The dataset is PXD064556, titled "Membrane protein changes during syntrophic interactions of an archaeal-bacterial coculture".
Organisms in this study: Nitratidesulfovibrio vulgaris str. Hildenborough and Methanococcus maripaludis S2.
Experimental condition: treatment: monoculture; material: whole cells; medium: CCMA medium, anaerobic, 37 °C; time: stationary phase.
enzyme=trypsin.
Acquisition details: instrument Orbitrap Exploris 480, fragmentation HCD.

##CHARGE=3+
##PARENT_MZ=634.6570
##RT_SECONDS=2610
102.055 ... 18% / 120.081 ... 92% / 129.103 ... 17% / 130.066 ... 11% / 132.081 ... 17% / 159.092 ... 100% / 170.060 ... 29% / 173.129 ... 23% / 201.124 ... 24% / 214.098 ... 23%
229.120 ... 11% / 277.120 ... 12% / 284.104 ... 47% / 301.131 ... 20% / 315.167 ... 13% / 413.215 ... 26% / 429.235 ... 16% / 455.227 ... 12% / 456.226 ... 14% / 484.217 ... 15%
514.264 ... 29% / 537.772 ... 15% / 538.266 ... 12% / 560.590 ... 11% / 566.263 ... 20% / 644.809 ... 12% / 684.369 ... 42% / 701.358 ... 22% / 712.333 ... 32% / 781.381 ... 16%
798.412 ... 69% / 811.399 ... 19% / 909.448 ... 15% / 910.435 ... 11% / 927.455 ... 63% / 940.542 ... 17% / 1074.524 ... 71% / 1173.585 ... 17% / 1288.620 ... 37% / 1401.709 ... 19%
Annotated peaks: 102.06 [imm E], 120.08 [imm F], 129.10 [y1-18], 130.07 [y2-17^2], 159.09 [imm W], 173.13 [int(SI-28)], 201.12 [int(SI)], 229.12 [int(ID)], 277.12 [int(FE)], 284.10 [b2-17], 301.13 [b2], 315.17 [int(NSI)], 413.22 [y3], 429.24 [int(SIID)], 455.23 [y8-18^2], 484.22 [b4-17], 514.26 [y4], 537.77 [y9^2], 644.81 [y11^2], 684.37 [y6], 701.36 [y12^2], 712.33 [b6-17], 781.38 [y7-17], 798.41 [y7], 811.40 [b7-17], 909.45 [y8-18], 910.44 [y8-17], 927.46 [y8], 1074.52 [y9], 1173.59 [y10], 1288.62 [y11], 1401.71 [y12]
Putative peptide: WNSIIDVFENGLTHEK
Match confidence: confident
Calculated monoisotopic mass: 1900.9319 Da | Precursor error: +9.1 ppm | Intensity explained: 87% | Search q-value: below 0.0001 | Protein: Ferritin (MMP1159, Q6LY34) | Location: 79-94 | Protein's organism: Methanococcus maripaludis | Measured neutral mass: 1900.949 Da | Order taken from the database: W1-N2, S3-I4, G11-L12, H14-K16